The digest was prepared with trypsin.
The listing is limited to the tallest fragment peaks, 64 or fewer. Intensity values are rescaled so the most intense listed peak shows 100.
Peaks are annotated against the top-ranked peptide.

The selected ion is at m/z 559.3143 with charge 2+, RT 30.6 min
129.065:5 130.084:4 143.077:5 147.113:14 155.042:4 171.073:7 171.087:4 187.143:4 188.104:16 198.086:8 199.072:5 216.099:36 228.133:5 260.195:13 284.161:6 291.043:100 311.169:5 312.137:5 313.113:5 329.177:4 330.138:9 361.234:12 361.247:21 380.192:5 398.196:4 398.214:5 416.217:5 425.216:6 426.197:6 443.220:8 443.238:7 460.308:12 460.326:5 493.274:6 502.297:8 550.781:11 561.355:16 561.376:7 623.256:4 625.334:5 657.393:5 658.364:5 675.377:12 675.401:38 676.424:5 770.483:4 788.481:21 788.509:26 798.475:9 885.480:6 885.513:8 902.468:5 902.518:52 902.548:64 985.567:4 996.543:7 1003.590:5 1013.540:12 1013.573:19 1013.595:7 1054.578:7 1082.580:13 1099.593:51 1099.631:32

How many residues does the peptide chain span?
Length: 10 residues.

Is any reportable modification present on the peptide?
No.

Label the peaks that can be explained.
y8 = 902.518 | y6 = 675.401 | b2 = 216.099 | y7 = 788.481 | y3 = 361.247 | a2 = 188.104 | y5 = 561.355 | y1 = 147.113 | y2 = 260.195 | y4 = 460.308 | b3 = 330.138 | b4 = 443.220 | b2-18 = 198.086 | y8-17 = 885.513 | y9^2+ = 502.297 | b4-17 = 426.197 | b4-18 = 425.216 | y9-18^2+ = 493.274 | b3-17 = 313.113 | b2-17 = 199.072 | y6-18 = 657.393 | y6-17 = 658.364 | y9 = 1003.590 | int TNL-18 = 311.169 | y7-18 = 770.483 | y1-17 = 130.084 | int TNL = 329.177 | y9-18 = 985.567

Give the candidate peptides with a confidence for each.
NTNLNTVTLK (confidence 99%)

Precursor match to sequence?
With a calculated m/z of 559.3142, the error comes to +0.1 ppm.

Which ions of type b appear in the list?
b2, b3 and b4.

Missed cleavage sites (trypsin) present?
There are none.